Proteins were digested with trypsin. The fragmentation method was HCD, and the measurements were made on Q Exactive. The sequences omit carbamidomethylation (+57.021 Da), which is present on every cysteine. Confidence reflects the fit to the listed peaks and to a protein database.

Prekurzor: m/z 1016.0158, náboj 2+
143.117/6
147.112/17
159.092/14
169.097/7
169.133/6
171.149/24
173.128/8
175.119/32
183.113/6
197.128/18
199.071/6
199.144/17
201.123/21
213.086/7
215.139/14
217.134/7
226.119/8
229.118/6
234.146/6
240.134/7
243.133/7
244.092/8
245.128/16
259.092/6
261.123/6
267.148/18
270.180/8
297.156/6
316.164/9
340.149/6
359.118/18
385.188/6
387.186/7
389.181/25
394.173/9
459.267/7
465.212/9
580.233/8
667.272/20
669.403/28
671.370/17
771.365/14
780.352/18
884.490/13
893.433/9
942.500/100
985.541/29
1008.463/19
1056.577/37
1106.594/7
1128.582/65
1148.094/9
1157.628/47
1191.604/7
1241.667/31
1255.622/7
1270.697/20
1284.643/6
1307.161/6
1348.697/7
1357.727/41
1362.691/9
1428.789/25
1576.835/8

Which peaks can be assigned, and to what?
* 175.119 = y1+ +R
* 459.267 = y5+
* 669.403 = y7+ +PI
* 884.490 = y9+ +SQ
* 985.541 = y10+ +T
* 1056.577 = y11+ +A
* 1157.628 = y12+ +T
* 1270.697 = y13+ +L
* 1357.727 = y14+ +S
* 1428.789 = y15+ +A
* 359.118 = b3+ +DEN
* 316.164 = PFA internal

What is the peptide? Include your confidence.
{"DENPFASLTATSQPIAAAAR": "confident, 99%"}